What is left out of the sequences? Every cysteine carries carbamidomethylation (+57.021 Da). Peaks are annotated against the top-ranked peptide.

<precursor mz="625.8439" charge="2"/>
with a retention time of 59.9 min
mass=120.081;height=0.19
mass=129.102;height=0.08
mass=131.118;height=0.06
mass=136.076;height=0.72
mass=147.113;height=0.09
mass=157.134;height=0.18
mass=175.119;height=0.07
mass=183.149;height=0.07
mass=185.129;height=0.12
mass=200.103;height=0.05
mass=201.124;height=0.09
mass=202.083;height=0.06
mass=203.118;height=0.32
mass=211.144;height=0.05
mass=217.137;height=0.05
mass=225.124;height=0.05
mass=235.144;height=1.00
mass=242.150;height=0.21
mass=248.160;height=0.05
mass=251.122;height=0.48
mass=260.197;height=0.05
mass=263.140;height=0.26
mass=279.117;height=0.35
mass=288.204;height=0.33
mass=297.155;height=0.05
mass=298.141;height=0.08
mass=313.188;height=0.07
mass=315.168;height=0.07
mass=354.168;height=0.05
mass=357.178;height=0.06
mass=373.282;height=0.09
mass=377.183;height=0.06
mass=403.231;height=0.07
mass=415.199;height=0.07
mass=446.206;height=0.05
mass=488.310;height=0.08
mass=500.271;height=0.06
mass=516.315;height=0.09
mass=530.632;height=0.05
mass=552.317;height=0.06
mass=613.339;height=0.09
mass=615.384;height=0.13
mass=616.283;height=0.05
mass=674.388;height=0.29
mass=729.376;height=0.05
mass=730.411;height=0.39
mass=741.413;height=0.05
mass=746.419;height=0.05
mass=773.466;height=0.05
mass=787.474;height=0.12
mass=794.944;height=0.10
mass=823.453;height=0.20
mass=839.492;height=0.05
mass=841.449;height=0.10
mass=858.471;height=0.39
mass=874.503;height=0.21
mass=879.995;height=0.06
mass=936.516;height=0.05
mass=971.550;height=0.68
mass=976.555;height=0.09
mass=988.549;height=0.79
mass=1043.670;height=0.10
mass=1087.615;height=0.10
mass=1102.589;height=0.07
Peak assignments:
y1 +K 147.113
y2 +L 260.197
y3 +L 373.282
y4 +D 488.310
y5 +W 674.388
y6 +I 787.474
y7 +S 874.503
y8 +N 988.549
y9 +V 1087.615
b2 +YV 263.140
b3 +N 377.183
y1-H2O 129.102
b4-H2O 446.206
a2 235.144
int NSI-H2O 297.155
int NSI 315.168
int IWD 415.199
imm Y 136.076
ID: YVNSIWDLLK
Est. probability: 99%
Molecular formula: C60H91N13O16
Monoisotopic mass: 1249.6707 Da
Error: +2.1 ppm
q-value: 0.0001
Organism: Homo sapiens
Order not fixed by the main ion series: none

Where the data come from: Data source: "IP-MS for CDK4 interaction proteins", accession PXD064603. The sample under study is from Homo sapiens. Recorded for this sample: strain: HEK-293T; material: cells; genotype: Flag empty vector; treatment: anti-Flag immunoprecipitation; time: 48 h after transfection; extract: Flag M2-agarose pull-down, SDS-PAGE. Enzyme: trypsin. Mass spectrometer: Orbitrap Fusion Lumos. Fragmentation method: HCD.